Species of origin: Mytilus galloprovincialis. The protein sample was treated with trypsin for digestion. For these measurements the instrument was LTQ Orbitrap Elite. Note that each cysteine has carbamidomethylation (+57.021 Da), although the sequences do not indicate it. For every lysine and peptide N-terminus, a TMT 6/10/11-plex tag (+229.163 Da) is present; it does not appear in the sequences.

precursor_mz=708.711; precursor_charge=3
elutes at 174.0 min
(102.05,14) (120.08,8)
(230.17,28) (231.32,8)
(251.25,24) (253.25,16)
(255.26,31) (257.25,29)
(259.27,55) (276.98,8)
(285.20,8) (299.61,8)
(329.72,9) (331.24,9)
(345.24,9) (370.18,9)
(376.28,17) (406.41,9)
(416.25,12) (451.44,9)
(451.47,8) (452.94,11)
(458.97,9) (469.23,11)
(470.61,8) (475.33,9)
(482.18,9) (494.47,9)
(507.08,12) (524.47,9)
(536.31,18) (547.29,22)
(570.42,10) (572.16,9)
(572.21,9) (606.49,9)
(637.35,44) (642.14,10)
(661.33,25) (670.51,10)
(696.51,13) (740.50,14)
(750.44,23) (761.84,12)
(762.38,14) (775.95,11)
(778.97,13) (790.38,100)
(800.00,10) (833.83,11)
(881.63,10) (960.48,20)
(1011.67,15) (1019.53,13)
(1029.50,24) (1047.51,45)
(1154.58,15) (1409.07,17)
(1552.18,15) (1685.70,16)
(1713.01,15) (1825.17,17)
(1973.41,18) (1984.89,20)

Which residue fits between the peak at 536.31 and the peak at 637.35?
Delta = 101.04; match: threonine (T) (residue mass 101.05).

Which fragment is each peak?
[(376.28, "y_1 +K"), (536.31, "y_2 +C"), (637.35, "y_3 +T"), (750.44, "y_4 +I"), (416.25, "b_1 +W"), (547.29, "b_2 +M"), (661.33, "b_3 +N"), (790.38, "b_4 +E"), (960.48, "b_6 +LG"), (1047.51, "b_7 +S"), (1029.50, "b_7-H2O"), (762.38, "a_4"), (102.05, "E immonium"), (230.17, "cleaved tag")]

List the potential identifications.
WMNELGSVVEITCK
Confidence: high
Other candidates: none close

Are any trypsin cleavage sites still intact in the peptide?
No missed sites.

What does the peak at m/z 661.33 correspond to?
The signal at m/z 661.33 is annotated b_3: the first 3 residues (WMN), charge 1+.